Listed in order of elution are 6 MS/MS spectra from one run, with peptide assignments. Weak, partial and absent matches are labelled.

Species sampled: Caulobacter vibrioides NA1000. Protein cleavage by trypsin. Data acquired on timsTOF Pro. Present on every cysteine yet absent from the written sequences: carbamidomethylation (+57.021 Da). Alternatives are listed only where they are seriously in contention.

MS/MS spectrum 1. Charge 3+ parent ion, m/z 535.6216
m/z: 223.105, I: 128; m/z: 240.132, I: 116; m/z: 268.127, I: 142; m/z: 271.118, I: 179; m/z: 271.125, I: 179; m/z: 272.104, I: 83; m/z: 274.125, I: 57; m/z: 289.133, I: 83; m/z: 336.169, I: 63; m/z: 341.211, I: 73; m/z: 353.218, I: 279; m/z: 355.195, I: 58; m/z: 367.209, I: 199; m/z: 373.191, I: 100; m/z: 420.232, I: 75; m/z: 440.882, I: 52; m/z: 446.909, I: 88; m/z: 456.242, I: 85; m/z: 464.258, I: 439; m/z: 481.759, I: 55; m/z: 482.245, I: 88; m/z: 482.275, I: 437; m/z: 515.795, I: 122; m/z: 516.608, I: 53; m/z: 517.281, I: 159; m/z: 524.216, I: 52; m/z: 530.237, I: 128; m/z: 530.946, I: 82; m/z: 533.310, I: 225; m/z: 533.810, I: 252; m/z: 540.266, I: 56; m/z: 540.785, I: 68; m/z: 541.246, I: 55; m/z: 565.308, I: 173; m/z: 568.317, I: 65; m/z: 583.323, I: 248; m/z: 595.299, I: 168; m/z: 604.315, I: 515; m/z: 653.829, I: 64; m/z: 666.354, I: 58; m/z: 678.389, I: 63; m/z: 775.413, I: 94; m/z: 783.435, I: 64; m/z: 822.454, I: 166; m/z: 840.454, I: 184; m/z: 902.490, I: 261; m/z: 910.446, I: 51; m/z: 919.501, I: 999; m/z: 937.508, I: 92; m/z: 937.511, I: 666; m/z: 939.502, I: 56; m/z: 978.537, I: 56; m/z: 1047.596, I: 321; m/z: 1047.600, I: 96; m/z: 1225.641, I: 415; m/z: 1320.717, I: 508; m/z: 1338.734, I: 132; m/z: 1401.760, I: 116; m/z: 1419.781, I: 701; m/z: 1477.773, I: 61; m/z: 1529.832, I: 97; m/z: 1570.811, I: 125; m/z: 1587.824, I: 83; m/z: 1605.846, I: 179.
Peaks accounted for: no assignments
First choice: unassigned

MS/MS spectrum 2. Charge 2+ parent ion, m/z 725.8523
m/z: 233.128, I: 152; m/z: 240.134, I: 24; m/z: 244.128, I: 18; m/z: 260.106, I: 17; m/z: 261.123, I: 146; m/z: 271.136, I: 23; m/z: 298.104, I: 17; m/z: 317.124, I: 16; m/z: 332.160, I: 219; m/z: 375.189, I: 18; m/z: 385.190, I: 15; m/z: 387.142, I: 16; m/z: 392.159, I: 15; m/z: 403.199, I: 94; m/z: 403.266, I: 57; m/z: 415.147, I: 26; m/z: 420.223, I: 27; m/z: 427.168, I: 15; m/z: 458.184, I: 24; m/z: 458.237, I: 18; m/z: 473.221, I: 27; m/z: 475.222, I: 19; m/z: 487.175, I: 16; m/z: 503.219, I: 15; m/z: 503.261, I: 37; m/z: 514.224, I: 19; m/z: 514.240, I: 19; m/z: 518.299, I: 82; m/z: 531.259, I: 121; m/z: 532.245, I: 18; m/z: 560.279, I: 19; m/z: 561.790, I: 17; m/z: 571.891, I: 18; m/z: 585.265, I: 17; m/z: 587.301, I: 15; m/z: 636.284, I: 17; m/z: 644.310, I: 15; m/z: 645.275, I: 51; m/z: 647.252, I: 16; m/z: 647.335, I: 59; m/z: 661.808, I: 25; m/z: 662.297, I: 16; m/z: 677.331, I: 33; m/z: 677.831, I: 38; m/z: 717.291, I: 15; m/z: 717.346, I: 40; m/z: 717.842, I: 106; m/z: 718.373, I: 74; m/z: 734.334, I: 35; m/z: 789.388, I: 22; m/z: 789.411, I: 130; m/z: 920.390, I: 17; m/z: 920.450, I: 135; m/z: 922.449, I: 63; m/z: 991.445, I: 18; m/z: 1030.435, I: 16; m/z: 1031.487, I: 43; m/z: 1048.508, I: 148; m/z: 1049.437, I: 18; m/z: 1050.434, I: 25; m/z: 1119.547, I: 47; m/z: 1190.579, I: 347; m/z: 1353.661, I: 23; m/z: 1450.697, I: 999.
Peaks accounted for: 403.266 y4, 518.299 y5, 647.335 y6, 718.373 y7, 789.411 y8, 920.450 y9, 1048.508 y10, 1119.547 y11, 560.279 y11++, 1190.579 y12, 1353.661 y13, 677.331 y13++, 261.123 b2, 332.160 b3, 403.199 b4, 531.259 b5, 662.297 b6, 1031.487 y10-NH3, 385.190 b4-H2O, 514.224 b5-NH3, 645.275 b6-NH3, 1030.435 b10-H2O, 233.128 a2, 503.261 a5, 717.346 precursor-NH3++, 1450.697 precursor, 260.106 int(QM), 677.831 y13++ isotope
First choice: PYAAQMAAEDAGKK 99%
Formula: C62H99N17O21S
Protein match: Small ribosomal subunit protein uS11 (rpsK, B8H4F7)
Residues whose order the peaks leave open: A11-K14

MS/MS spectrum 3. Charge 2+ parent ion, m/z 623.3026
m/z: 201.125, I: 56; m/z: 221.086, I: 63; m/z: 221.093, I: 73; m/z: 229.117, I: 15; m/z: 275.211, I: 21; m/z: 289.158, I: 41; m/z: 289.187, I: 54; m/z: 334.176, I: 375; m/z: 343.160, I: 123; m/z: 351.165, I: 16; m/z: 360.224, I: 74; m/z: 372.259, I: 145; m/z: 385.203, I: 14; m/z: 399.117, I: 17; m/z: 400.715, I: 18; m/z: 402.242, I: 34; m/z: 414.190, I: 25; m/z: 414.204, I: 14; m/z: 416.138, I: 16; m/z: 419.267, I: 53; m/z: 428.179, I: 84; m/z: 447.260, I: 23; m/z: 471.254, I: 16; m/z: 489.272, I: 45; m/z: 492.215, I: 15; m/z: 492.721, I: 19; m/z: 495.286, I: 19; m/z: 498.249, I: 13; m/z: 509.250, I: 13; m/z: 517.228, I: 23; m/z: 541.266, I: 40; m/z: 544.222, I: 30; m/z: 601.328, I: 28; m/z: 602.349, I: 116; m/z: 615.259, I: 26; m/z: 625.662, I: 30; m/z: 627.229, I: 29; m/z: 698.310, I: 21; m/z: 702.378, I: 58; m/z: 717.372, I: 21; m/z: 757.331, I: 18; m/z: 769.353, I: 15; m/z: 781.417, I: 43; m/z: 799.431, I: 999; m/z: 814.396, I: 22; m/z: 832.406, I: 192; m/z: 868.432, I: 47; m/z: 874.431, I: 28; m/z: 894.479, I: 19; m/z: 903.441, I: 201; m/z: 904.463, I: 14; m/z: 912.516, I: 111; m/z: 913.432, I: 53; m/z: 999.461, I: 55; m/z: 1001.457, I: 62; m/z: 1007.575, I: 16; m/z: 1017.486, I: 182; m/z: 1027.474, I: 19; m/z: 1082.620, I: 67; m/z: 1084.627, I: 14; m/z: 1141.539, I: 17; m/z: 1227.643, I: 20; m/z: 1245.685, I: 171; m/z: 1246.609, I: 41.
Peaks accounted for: 289.187 y3, 360.224 y4, 489.272 y5, 602.349 y6, 717.372 y7, 832.406 y8, 903.441 y9, 1017.486 y10, 509.250 y10++, 229.117 b2, 343.160 b3, 414.204 b4, 757.331 b7, 471.254 y5-H2O, 814.396 y8-H2O, 999.461 y10-H2O, 627.229 b6-NH3, 201.125 a2, 416.138 int(NAN[Deamidated]D)
First choice: DLNAN[Deamidated]DLEAAAK 50% or DLNAN[Deamidated]DIEAAAK 50%

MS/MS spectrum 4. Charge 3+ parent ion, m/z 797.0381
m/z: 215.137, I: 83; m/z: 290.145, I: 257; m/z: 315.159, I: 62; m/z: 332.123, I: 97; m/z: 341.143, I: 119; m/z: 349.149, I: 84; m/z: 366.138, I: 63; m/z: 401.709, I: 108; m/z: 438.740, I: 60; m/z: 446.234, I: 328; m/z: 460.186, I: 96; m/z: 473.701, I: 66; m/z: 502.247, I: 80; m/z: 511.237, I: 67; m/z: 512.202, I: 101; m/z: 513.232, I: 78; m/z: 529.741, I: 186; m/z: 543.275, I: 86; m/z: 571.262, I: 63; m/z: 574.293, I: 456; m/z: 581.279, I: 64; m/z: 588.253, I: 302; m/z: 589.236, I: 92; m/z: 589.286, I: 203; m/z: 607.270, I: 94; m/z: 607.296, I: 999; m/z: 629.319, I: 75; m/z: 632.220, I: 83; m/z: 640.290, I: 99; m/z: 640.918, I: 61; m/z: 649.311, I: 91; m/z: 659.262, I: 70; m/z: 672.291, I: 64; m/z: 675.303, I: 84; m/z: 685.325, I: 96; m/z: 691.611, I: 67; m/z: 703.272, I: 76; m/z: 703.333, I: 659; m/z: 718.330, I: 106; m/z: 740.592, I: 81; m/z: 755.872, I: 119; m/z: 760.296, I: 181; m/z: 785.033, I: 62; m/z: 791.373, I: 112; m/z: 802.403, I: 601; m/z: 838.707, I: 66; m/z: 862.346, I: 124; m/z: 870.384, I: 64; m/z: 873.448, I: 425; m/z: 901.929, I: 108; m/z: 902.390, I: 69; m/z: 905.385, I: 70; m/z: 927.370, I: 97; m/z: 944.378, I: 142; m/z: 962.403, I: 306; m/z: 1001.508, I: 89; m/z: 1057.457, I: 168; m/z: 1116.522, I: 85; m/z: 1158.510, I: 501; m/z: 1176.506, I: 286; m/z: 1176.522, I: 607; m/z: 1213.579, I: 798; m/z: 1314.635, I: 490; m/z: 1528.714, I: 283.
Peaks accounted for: 290.145 y2, 446.234 y4, 574.293 y5, 703.333 y6, 802.403 y7, 401.709 y7++, 873.448 y8, 1001.508 y9, 1116.522 y10, 1213.579 y11, 607.296 y11++, 1314.635 y12, 332.123 b3, 460.186 b4, 588.253 b5, 703.272 b6, 760.296 b7, 962.403 b9, 1176.522 b11, 685.325 y6-H2O, 649.311 y12-NH3++, 755.872 y14-H2O++, 944.378 b9-H2O, 1057.457 b10-H2O, 1158.510 b11-H2O, 791.373 precursor-NH3+++, 215.137 int(TL), 341.143 int(PDQ), 640.290 int(PDQAVE)
First choice: AMEQQN[Deamidated]GTTLTPDQAVEQGVDR 90% or AMEQQ[Deamidated]NGTTLTPDQAVEQGVDR 5%
Formula: C96H157N29O40S
Protein match: Parvulin-like PPIase (CCNA_01971, A0A0H3C975)
Residues whose order the peaks leave open: A1-E3, G19-V20, D21-R22

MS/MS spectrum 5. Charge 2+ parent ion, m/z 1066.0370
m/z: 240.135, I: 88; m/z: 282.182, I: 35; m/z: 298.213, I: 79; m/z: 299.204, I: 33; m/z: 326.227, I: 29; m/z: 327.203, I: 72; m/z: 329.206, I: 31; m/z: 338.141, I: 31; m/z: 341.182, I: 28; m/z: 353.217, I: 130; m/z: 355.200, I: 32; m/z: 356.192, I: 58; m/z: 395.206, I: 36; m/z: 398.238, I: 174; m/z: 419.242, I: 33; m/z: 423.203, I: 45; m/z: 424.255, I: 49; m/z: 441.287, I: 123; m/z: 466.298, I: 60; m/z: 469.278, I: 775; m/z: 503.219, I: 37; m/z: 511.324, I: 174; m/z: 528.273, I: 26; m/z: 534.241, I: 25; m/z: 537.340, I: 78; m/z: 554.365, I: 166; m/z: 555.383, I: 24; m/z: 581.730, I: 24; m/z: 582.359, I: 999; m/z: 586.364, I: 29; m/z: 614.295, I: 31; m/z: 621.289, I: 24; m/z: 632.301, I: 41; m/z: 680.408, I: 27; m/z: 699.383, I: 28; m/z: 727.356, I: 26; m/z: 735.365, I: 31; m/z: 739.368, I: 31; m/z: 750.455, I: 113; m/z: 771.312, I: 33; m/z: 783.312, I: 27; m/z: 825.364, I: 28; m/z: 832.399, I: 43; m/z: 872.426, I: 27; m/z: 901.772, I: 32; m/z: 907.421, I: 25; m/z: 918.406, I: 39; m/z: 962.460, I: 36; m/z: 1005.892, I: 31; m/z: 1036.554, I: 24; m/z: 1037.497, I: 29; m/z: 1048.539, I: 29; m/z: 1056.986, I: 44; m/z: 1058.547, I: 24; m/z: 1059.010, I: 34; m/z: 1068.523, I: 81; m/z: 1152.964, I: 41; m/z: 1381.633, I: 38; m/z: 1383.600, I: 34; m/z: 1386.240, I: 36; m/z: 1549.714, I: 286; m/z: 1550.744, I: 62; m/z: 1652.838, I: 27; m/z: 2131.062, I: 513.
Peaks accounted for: no assignments
First choice: no peptide assigned

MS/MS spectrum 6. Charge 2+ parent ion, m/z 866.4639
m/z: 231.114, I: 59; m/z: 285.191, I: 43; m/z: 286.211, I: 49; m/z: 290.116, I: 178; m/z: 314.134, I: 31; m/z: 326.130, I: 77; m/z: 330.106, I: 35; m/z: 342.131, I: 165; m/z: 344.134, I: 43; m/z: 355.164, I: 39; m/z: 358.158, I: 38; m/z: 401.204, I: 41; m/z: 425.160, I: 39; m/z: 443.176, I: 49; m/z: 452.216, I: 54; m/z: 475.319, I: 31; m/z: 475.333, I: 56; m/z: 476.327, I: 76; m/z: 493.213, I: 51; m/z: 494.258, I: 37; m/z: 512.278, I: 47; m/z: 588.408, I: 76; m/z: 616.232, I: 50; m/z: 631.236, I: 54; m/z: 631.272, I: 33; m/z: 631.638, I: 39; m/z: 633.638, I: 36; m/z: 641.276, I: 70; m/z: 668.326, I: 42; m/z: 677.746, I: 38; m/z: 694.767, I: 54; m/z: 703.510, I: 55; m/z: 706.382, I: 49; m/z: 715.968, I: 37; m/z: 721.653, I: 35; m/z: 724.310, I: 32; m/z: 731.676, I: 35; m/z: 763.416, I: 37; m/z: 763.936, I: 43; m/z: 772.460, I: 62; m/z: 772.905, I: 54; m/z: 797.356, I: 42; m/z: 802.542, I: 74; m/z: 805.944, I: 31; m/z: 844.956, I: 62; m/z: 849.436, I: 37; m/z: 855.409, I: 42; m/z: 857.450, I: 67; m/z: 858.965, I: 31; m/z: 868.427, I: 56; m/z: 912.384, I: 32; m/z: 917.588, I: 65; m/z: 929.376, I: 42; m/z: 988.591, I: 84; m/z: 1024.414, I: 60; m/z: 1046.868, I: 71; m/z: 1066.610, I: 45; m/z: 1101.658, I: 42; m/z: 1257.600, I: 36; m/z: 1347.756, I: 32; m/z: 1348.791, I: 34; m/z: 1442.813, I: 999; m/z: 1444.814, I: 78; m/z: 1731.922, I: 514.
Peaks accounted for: 475.319 y4, 588.408 y5, 802.542 y7, 988.591 y9, 1442.813 y13, 290.116 b3, 631.236 b6, 1257.600 b12, 763.416 y14-H2O++, 797.356 b8-H2O, 912.384 b9-H2O, 857.450 precursor-H2O++, 1731.922 precursor, 314.134 int(TPD), 342.131 int(PDQ[Deamidated]), 358.158 int(DQ[Deamidated]L), 401.204 int(LADT), 443.176 int(TPDQ[Deamidated]), 641.276 int(PDQ[Deamidated]LAD)
First choice: GMTPDQ[Deamidated]LADTLISLKK 45%